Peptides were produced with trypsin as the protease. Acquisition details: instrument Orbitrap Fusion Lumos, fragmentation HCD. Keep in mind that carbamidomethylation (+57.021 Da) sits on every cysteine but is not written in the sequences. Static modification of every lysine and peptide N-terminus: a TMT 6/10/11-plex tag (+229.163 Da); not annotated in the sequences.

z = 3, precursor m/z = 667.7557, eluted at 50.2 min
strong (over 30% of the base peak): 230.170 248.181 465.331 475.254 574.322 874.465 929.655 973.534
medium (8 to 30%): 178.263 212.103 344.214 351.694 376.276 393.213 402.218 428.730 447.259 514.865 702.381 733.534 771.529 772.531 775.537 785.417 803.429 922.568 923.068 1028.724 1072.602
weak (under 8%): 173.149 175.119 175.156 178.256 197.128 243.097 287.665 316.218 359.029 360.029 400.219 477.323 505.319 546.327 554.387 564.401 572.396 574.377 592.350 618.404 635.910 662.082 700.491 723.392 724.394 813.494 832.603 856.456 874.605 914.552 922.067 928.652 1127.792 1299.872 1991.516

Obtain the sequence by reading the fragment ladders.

Precursor: m/z 667.7557; charge: 3+; neutral mass: 2000.245 Da.

Reading from the C-terminal end, the y series starts at water plus a proton (19.018):
y1 376.276: +357.258 = K(+229.16)
y2 733.534: +357.258 = K(+229.16)
y3 832.603: +99.069 = V
y4 929.655: +97.052 = P
y5 1028.724: +99.069 = V
y6 1127.792: +99.068 = V
y8 1299.872: +172.080 = a gap that may be A + T (this step gives no order)
From the last y ion to the whole peptide (MH+): 701.38 = an unresolved gap

b ladder (N-terminus first), start = proton (1.007):
b1 344.214: +343.207 = N with the terminal +229.16
b2 475.254: +131.040 = M
b3 574.322: +99.068 = V
b4 702.381: +128.059 = Q
b5 803.429: +101.048 = T
b6 874.465: +71.036 = A
b7 973.534: +99.069 = V
b8 1072.602: +99.068 = V

The match is the peptide NMVQTAVVPVKK. Its calculated mass is 2000.242 Da.

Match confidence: near certain, 99%
Fragment matches:
| m/z | ion |
|---|---|
| 376.28 | y1 |
| 733.53 | y2 |
| 832.60 | y3 |
| 929.66 | y4 |
| 465.33 | y4²⁺ |
| 1028.72 | y5 |
| 514.87 | y5²⁺ |
| 1127.79 | y6 |
| 564.40 | y6²⁺ |
| 1299.87 | y8 |
| 344.21 | b1 |
| 475.25 | b2 |
| 574.32 | b3 |
| 702.38 | b4 |
| 803.43 | b5 |
| 874.47 | b6 |
| 973.53 | b7 |
| 1072.60 | b8 |
| 813.49 | b11²⁺ |
| 785.42 | b5-H2O |
| 856.46 | b6-H2O |
| 316.22 | a1 |
| 447.26 | a2 |
| 546.33 | a3 |
| 662.08 | prec-NH3³⁺ |
| 197.13 | int VP |
| 400.22 | int VQTA |
| 554.39 | int PVK |
| 230.17 | tag ion |